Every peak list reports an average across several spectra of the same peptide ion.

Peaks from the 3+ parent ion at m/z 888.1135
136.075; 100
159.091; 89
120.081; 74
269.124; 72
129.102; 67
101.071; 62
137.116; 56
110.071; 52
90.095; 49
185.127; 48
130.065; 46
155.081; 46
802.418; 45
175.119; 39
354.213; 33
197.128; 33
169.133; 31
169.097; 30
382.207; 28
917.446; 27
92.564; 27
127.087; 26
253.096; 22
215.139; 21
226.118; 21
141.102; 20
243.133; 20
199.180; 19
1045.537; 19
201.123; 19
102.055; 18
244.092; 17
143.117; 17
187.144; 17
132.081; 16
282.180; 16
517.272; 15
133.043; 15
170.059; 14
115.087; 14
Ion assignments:
175.12 y1 +R
517.27 y4 +VNE
802.42 y6 +WV
917.45 y7 +D
1045.54 y8 +K
244.09 N[Deamidated]GA internal
269.12 PGN internal
382.21 PGNI internal
101.07 immonium Q
102.06 immonium E
136.08 immonium Y
159.09 immonium W
Peptide matches:
1) WTQPGNIVTN[Deamidated]GAYTLKDWVVNER [45%]
2) WTQPGN[Deamidated]IVTNGAYTLKDWVVNER [15%]
The fragments leave the site open.

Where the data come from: This sample is of Escherichia coli origin. Dissociation method: HCD.